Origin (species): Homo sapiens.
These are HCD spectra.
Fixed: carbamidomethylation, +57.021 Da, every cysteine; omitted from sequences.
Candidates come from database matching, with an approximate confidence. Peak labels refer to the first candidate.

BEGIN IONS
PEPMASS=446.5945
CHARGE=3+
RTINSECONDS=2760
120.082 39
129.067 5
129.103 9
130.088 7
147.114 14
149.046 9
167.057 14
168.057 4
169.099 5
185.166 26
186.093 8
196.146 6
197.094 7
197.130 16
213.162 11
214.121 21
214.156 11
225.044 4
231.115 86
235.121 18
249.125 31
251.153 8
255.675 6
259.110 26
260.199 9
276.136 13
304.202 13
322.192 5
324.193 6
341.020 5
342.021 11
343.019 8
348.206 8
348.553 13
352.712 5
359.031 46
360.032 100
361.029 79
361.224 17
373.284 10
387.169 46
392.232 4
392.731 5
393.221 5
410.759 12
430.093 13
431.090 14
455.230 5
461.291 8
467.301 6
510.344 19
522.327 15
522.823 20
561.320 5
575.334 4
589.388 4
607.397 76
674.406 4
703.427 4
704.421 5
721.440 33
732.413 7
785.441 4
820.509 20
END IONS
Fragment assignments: y1 +K = 147.114 | y2 +L = 260.199 | y3 +L = 373.284 | y4 +H = 510.344 | y4(2+) = 255.675 | y5 +P = 607.397 | y5(2+) = 304.202 | y6 +N = 721.440 | y6(2+) = 361.224 | y7 +V = 820.509 | y7(2+) = 410.759 | y8(2+) +I = 467.301 | y1-H2O = 129.103 | y1-NH3 = 130.088 | y6-NH3 = 704.421 | y6-NH3(2+) = 352.712 | y9-NH3(2+) = 522.823 | b2-H2O = 259.110 | b3-H2O = 387.169 | a2 = 249.125 | int(PHL) = 348.206 | int(PHLL) = 461.291 | immonium F = 120.082
Sequence: EFQIVNPHLLK, 99%
Molecular formula: C63H100N16O16
Cleavages seen: 8 of 10
Source protein: Ribonucleoside-diphosphate reductase large subunit (RRM1, P23921)
Protein positions: 633-643
Taxon: Homo sapiens
Stretches of unproven order: E1-Q3